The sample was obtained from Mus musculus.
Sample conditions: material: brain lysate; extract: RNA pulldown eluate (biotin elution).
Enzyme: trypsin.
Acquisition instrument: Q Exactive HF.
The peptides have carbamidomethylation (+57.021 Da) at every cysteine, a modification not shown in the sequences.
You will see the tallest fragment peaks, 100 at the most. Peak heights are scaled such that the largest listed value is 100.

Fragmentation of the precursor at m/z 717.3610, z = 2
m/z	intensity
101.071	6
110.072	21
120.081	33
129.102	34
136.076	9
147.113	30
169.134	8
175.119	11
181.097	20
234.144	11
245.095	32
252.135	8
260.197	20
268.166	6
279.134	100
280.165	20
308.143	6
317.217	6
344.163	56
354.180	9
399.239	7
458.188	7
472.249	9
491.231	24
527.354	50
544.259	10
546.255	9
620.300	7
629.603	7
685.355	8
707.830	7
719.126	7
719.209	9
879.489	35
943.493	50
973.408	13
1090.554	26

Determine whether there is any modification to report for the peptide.
Yes, the peptide has oxidation on M1 and oxidation on M7.

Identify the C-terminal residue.
K = lysine.

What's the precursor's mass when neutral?
Take the m/z, subtract 1.00728, multiply what remains by 2, and you get 1432.707 Da.

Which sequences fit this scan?
M(+15.99)PVFPGM(+15.99)DPAVLK
Estimated confidence: 0.99
Alternatives: none

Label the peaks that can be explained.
{"immonium F": 120.081, "y1-18": 129.102, "y1": 147.113, "b2-64": 181.097, "b2": 245.095, "y2": 260.197, "int PAV": 268.166, "b3-64": 280.165, "b3": 344.163, "y9^2+": 472.249, "b4": 491.231, "y5": 527.354, "y9-64": 879.489, "y9": 943.493, "y10": 1090.554}

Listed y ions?
y1, y2, y5, y9 and y10.

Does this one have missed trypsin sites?
The peptide contains none.